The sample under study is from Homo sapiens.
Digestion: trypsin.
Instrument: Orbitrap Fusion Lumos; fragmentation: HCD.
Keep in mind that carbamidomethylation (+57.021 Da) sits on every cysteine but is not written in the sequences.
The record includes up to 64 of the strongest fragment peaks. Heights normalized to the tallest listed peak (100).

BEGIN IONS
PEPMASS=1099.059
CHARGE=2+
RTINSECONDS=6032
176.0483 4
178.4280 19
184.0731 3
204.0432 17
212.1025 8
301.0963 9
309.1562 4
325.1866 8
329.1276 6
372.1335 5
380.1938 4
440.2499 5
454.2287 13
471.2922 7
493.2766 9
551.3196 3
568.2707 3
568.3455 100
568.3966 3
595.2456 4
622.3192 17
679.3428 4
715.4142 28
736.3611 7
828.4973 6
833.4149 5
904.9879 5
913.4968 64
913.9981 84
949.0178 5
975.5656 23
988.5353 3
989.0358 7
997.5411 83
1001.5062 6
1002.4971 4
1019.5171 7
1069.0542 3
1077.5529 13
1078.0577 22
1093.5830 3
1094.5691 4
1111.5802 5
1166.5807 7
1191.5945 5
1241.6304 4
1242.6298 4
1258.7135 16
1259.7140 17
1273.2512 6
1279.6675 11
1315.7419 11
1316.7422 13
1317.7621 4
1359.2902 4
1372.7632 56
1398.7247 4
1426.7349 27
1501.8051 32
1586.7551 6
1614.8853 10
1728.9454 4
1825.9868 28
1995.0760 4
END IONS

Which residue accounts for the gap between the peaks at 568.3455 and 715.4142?
The spacing of 147.0687 matches phenylalanine (F), whose residue mass is 147.0684.

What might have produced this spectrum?
1. [Carbamyl]-CPAPNLEGGPSVFIFPPNIK	good

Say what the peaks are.
* 176.0483 = a_1
* 204.0432 = b_1
* 212.1025 = int. PN
* 301.0963 = b_2
* 309.1562 = int. PPN
* 325.1866 = int. PNL
* 372.1335 = b_3
* 380.1938 = int. PAPN
* 454.2287 = int. PNLE
* 471.2922 = y_4
* 493.2766 = int. PAPNL
* 551.3196 = y_5-NH3
* 568.2707 = int. PNLEGG
* 568.3455 = y_5
* 622.3192 = int. PAPNLE
* 715.4142 = y_6
* 828.4973 = y_7
* 904.9879 = y_17-NH3++
* 913.4968 = y_17++
* 913.9981 = y_17++ M+1
* 949.0178 = y_18++
* 975.5656 = y_8
* 988.5353 = y_19-H2O++
* 989.0358 = y_19-NH3++
* 997.5411 = y_19++
* 1258.7135 = y_11
* 1259.7140 = y_11 M+1
* 1315.7419 = y_12
* 1316.7422 = y_12 M+1
* 1372.7632 = y_13
* 1501.8051 = y_14
* 1614.8853 = y_15
* 1728.9454 = y_16
* 1825.9868 = y_17

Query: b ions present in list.
b1, b2 and b3.